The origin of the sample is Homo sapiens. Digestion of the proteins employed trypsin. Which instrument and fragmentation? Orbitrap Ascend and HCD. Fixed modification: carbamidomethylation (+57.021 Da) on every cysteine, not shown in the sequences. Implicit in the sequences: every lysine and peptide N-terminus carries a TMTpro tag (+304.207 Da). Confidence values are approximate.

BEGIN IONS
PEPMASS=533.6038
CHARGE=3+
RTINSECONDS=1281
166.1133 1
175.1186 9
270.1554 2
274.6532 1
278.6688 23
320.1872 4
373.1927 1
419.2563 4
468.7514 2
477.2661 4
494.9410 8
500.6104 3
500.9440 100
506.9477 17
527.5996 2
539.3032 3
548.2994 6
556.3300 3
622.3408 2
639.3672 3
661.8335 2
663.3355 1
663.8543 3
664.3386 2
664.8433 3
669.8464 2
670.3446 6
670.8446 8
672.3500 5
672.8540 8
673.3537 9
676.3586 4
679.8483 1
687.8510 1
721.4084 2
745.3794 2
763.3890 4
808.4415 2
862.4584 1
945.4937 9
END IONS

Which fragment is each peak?
175.1186: y1 +R
166.1133: y2²⁺ +R
556.3300: y4 +PQ
278.6688: y4²⁺
419.2563: b1 +N
548.2994: b2 +E
676.3586: b3 +Q
763.3890: b4 +S
862.4584: b5 +V
539.3032: y4-NH3
270.1554: y4-NH3²⁺
639.3672: y5-H3PO4
320.1872: y5-H3PO4²⁺
477.2661: y8-H3PO4²⁺
745.3794: b4-H2O
945.4937: b6-H3PO4
663.8543: b9-H3PO4²⁺
500.9440: precursor-H3PO4³⁺
527.5996: precursor-H2O³⁺

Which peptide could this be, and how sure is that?
NEQSVT[Phospho]PQRR 99%

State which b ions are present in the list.
b1, b2, b3, b4 and b5.

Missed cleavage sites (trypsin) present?
Missed cleavages: 1; C-terminal to R9.

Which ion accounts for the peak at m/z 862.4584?
The signal at m/z 862.4584 is annotated b5: the first 5 residues (NEQSV), charge 1+.